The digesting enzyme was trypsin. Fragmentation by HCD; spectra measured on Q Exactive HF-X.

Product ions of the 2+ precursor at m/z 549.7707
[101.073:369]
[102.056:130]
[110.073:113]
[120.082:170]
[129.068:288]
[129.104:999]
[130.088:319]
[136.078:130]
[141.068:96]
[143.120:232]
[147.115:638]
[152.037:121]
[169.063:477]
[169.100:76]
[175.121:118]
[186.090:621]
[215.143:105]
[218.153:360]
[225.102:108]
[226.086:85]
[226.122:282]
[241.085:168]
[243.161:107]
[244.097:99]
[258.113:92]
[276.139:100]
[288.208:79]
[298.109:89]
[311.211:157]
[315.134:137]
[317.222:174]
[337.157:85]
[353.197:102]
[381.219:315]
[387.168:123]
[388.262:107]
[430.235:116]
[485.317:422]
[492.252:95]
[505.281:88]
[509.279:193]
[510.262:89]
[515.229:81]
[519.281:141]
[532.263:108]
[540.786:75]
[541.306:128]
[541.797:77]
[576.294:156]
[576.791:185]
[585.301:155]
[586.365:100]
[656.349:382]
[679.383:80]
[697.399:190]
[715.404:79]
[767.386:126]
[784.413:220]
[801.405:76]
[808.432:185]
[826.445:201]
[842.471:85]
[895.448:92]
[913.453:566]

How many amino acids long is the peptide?
It contains 9 residues.

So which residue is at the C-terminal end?
K, that is, lysine.

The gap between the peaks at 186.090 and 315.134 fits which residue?
A residue mass of 129.043, that of glutamate (E), matches the observed gap of 129.044.

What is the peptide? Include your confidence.
GQEQFQYAK
Posterior probability: 0.99

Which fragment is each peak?
147.115 y1+ +K, 218.153 y2+ +A, 381.219 y3+ +Y, 509.279 y4+ +Q, 656.349 y5+ +F, 784.413 y6+ +Q, 913.453 y7+ +E, 186.090 b2+ +GQ, 315.134 b3+ +E, 129.104 y1-H2O+, 130.088 y1-NH3+, 492.252 y4-NH3+, 767.386 y6-NH3+, 895.448 y7-H2O+, 169.063 b2-NH3+, 298.109 b3-NH3+, 258.113 int. QE, 276.139 int. QF, 101.073 imm Q, 102.056 imm E, 120.082 imm F, 136.078 imm Y

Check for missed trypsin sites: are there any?
No.

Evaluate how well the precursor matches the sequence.
Referenced to the computed m/z of 549.7644, the error is +11.5 ppm.

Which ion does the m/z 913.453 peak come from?
m/z 913.453 is assigned as y7+, that is, the last 7 residues (EQFQYAK), charge 1+.

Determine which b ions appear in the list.
b2 and b3.